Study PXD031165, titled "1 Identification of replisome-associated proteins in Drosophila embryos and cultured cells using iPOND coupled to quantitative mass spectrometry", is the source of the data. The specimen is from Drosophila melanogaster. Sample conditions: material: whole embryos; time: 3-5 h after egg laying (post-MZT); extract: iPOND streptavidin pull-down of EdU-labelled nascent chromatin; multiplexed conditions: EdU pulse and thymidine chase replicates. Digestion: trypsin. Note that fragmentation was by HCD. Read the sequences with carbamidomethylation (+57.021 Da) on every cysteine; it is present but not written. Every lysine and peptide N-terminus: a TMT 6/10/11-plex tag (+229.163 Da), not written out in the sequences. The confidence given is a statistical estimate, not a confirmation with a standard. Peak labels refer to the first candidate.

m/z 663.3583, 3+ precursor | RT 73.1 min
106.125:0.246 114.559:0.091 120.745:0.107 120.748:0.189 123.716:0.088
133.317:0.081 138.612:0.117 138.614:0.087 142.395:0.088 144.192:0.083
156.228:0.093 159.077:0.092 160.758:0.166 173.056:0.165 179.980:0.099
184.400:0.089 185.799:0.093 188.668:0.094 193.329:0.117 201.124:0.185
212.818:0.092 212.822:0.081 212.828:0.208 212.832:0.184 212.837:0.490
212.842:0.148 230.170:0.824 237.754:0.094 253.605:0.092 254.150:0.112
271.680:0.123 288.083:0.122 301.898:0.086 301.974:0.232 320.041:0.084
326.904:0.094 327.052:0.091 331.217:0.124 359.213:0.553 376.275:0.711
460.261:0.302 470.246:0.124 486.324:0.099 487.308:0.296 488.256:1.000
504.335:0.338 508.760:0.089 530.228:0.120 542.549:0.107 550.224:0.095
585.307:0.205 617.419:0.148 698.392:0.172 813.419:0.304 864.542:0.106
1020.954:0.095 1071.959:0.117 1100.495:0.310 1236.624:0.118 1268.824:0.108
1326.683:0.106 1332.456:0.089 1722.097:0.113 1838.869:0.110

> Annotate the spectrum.
376.275: y1 +K, 504.335: y2 +Q, 617.419: y3 +L, 359.213: b1 +E, 488.256: b2 +E, 585.307: b3 +P, 698.392: b4 +L, 813.419: b5 +D, 1100.495: b8 +GDD, 486.324: y2-H2O, 487.308: y2-NH3, 470.246: b2-H2O, 331.217: a1, 460.261: a2, 288.083: int DGD, 230.170: tag ion

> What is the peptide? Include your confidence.
EEPLDGDDIGTLQK
Estimated probability: 99%

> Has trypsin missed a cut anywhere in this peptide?
Zero.

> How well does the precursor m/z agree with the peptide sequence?
The m/z should be 663.3578 in theory, so the error is +0.8 ppm.

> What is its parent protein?
H/ACA ribonucleoprotein complex subunit 4 (Nop60B, O44081), residues 17 to 30 (not unique: other genes encoding it, 1).